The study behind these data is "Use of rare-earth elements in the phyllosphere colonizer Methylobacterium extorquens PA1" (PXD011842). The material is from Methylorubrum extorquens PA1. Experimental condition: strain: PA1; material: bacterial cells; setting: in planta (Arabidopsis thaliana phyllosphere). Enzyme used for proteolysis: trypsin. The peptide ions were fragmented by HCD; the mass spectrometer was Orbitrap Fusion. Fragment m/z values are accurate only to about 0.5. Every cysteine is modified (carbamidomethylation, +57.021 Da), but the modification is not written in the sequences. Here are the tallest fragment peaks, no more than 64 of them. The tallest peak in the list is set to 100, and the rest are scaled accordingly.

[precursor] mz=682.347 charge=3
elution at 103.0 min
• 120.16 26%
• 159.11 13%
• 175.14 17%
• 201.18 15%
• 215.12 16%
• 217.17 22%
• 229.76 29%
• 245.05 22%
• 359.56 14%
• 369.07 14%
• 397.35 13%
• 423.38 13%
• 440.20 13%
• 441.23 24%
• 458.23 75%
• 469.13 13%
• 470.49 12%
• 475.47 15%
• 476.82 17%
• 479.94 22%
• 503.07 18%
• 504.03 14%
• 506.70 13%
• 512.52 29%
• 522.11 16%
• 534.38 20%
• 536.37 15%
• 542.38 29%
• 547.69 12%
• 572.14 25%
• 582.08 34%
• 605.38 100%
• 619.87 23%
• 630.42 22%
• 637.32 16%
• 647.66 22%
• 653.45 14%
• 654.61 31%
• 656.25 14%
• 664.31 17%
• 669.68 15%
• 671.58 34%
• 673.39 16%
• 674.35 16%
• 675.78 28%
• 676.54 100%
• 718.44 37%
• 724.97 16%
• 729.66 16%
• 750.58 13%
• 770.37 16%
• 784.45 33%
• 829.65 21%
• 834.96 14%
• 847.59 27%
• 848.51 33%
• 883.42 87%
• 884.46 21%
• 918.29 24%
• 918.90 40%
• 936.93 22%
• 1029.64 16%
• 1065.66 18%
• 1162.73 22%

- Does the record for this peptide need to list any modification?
  No.

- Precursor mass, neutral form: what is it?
  First m/z − 1.00728, then × 3: 2044.019 Da.

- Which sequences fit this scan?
  IEAHADFVPFAELFPWR - 99%

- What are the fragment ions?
  y1+ (175.14), y3+ (458.23), y3++ (229.76), y4+ (605.38), y5+ (718.44), y6+ (847.59), y8+ (1065.66), y9+ (1162.73), y9++ (582.08), b6+ (637.32), b7+ (784.45), b8+ (883.42), b12++ (664.31), y3-H2O+ (440.20), y3-NH3+ (441.23), a2+ (215.12), precursor-H2O+++ (676.54), immonium F (120.16), immonium W (159.11), b8+ isotope (884.46)